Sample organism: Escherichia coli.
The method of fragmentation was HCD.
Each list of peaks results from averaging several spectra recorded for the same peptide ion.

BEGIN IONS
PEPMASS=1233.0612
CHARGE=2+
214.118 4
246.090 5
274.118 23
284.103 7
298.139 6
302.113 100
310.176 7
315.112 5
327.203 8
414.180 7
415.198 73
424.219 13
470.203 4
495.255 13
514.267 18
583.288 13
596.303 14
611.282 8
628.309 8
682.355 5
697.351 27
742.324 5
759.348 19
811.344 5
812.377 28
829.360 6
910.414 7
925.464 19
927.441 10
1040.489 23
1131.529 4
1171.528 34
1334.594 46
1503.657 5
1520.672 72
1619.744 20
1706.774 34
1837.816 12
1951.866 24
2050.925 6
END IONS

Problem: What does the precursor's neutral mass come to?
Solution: 2464.108 Da; that is (m/z − 1.00728) times 2.

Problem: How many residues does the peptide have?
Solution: The peptide is 20 residues long.

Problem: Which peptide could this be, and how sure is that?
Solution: DWLVNMSVWYMDIDTTANYK (confidence 99%)

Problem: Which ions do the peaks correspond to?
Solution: 214.118 is int(VN), 246.090 is int(NM), 274.118 is a2, 284.103 is b2-H2O, 302.113 is b2, 310.176 is y2, 327.203 is int(LVN), 415.198 is b3, 424.219 is y3, 495.255 is y4, 514.267 is b4, 596.303 is y5, 611.282 is b5-NH3, 628.309 is b5, 697.351 is y6, 742.324 is b6-NH3, 759.348 is b6, 812.377 is y7, 829.360 is b7-NH3, 925.464 is y8, 927.441 is b8-H2O, 1040.489 is y9, 1131.529 is b9, 1171.528 is y10, 1334.594 is y11, 1503.657 is y12-NH3, 1520.672 is y12, 1619.744 is y13, 1706.774 is y14, 1837.816 is y15, 1951.866 is y16, 2050.925 is y17

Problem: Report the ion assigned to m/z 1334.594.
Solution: m/z 1334.594 is due to y11, that is, the last 11 residues (YMDIDTTANYK), charge 1+.